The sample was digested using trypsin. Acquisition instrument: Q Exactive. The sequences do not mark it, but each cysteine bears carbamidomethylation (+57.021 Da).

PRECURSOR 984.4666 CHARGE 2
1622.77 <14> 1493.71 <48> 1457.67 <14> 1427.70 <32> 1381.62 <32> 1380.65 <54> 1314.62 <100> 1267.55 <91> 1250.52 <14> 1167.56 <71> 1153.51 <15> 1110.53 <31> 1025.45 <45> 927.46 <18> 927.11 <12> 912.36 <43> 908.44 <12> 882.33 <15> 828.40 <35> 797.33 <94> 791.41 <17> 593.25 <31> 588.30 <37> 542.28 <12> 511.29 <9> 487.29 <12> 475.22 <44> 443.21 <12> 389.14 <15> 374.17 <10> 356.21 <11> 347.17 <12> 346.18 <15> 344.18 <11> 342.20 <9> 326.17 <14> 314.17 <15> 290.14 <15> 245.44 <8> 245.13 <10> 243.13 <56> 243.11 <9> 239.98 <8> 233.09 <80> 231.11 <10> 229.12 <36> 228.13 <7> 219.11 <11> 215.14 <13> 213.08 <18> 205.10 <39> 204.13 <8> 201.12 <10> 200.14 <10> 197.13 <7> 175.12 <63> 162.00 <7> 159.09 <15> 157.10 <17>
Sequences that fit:
* TMLELLNQLDGFSSEDR, very likely
Elemental formula: C83H134N22O31S
Calculated monoisotopic mass: 1966.9306 Da
Cleavages seen: 12 of 16
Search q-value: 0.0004
Measured neutral mass: 1966.919 Da
Stretches of unproven order: T1-M2, G11-F12, S13-E15
Annotated peaks: {"175.12": "y1", "290.14": "y2", "593.25": "y5", "797.33": "y7", "912.36": "y8", "1025.45": "y9", "1153.51": "y10", "1267.55": "y11", "1380.65": "y12", "1493.71": "y13", "1622.77": "y14", "233.09": "b2", "346.18": "b3", "475.22": "b4", "588.30": "b5", "1250.52": "y11-17", "205.10": "a2", "200.14": "int(LN-28)", "201.12": "int(LD-28)", "215.14": "int(LE-28)", "228.13": "int(LN)", "229.12": "int(LD)", "243.13": "int(LE)", "245.13": "int(ML)", "356.21": "int(LEL)", "374.17": "int(MLE)"}